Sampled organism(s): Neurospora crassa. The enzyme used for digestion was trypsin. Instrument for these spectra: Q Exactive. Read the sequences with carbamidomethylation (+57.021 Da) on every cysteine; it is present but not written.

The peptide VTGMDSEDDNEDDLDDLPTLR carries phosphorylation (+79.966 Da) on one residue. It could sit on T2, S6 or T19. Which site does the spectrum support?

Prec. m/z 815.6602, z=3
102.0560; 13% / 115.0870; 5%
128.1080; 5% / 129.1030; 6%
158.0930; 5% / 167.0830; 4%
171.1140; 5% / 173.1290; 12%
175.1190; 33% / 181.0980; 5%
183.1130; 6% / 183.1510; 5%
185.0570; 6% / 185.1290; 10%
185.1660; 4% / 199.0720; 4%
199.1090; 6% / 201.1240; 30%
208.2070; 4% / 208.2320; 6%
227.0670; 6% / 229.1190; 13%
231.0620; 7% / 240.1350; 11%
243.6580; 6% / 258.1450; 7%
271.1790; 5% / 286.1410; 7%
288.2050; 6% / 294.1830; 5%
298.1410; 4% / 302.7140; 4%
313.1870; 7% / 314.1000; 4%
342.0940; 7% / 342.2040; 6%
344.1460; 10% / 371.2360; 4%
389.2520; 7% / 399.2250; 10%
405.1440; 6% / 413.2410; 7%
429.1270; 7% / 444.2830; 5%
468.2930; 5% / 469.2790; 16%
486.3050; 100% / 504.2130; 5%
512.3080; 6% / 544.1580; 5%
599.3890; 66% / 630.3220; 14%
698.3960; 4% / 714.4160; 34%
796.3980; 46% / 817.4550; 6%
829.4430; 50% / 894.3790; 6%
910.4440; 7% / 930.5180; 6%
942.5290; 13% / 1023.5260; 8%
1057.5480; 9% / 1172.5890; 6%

With the modification at S6, the peptide reads VTGMDS(ph)EDDNEDDLDDLPTLR. With the modification on S6 there is a fit to b_2 at 201.1240, b_3 at 258.1450 and b_5 at 504.2130; with it on T2 there is not. It is S6, and not T19, that fits y_4 at 486.3050, y_5 at 599.3890 and y_7 at 829.4430.

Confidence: 99%
Explained peaks: 486.3050 (y_4), 599.3890 (y_5), 829.4430 (y_7), 714.4160 (y_6), 175.1190 (y_1), 201.1240 (b_2), 469.2790 (y_4-NH3), 229.1190 (DL internal), 942.5290 (y_8), 102.0560 (imm E), 173.1290 (a_2), 240.1350 (b_3-H2O), 344.1460 (DDL internal), 1057.5480 (y_9), 389.2520 (y_3), 258.1450 (b_3), 231.0620 (DD internal), 183.1130 (b_2-H2O), 288.2050 (y_2), 199.1090 (PT internal), 243.6580 (y_4++), 405.1440 (TGMD internal), 1172.5890 (y_10), 504.2130 (b_5), 271.1790 (y_2-NH3), 181.0980 (PT-H2O internal), 171.1140 (PT-CO internal), 158.0930 (y_1-NH3), 468.2930 (y_4-H2O)